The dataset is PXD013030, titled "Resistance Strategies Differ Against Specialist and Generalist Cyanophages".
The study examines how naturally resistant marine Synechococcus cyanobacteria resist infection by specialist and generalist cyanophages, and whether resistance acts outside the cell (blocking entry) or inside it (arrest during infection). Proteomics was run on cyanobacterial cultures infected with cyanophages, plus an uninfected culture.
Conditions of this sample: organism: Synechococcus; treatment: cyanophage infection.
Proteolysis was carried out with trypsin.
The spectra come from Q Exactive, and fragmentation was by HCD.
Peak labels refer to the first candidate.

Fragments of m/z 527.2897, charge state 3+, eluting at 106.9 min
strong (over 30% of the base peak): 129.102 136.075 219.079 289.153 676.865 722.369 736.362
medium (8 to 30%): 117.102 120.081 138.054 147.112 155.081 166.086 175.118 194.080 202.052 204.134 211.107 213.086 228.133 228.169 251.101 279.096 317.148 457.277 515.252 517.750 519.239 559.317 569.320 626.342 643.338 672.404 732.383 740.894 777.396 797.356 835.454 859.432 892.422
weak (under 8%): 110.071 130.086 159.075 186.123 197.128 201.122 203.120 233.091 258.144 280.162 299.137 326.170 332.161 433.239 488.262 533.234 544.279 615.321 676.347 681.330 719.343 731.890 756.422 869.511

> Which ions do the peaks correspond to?
676.865 (y12++), 740.894 (y13++), 175.118 (y1), 732.383 (y13-NH3++), 228.133 (b2), 626.342 (y11++), 569.320 (y10++), 211.107 (b2-NH3), 672.404 (y6), 559.317 (y5), 280.162 (y5++), 326.170 (internal PDL), 731.890 (y13-H2O++)

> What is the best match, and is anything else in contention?
VQTNPRPDLPLSSR (high, 99%)

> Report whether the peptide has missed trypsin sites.
None.

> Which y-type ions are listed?
y1, y5, y6, y10, y11, y12 and y13.

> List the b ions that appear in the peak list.
b2.

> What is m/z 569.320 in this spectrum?
The peak at m/z 569.320 is assigned to y10++, which represents the last 10 residues (PRPDLPLSSR), charge 2+.